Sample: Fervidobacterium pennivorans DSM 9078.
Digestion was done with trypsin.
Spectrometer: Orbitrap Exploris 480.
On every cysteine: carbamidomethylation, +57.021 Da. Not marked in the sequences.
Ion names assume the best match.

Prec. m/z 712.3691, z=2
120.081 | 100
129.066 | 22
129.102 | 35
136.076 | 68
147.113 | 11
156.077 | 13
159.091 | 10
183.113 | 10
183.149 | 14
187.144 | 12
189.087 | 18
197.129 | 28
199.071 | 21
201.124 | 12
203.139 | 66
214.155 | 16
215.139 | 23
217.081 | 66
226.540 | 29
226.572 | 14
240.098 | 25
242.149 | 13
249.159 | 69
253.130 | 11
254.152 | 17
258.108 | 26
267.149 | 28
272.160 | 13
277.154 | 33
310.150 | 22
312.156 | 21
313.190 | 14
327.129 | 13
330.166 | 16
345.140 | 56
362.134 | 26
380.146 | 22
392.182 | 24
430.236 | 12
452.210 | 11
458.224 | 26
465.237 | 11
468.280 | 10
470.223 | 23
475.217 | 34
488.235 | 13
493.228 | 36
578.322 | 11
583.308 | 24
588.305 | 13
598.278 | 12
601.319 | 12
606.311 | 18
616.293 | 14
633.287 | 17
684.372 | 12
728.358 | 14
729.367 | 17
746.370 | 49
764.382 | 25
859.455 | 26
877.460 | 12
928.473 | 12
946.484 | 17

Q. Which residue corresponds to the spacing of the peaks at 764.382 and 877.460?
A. The two peaks differ by 113.078; this matches leucine or isoleucine (L/I), residue mass 113.084.

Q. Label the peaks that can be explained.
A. 203.139: y2 +IA, 277.154: b2 +IY, 392.182: b3 +D, 493.228: b4 +T, 606.311: b5 +L, 764.382: b7 +GT, 877.460: b8 +L, 475.217: b4-H2O, 588.305: b5-H2O, 746.370: b7-H2O, 859.455: b8-H2O, 946.484: b9-H2O, 249.159: a2, 465.237: a4, 578.322: a5, 254.152: internal TLG-H2O, 272.160: internal TLG, 312.156: internal DTL-H2O, 327.129: internal SEQ-H2O, 330.166: internal DTL, 345.140: internal SEQ, 362.134: internal YDT-H2O, 380.146: internal YDT, 458.224: internal LSEQ, 136.076: imm Y

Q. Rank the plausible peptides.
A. IYDTLGTLSEQIA
Assignment confidence: 99%
Runners-up: none

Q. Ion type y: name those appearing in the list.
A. y2.

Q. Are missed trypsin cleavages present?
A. The peptide contains none.

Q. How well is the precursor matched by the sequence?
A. With a calculated m/z of 712.3694, the error comes to -0.4 ppm.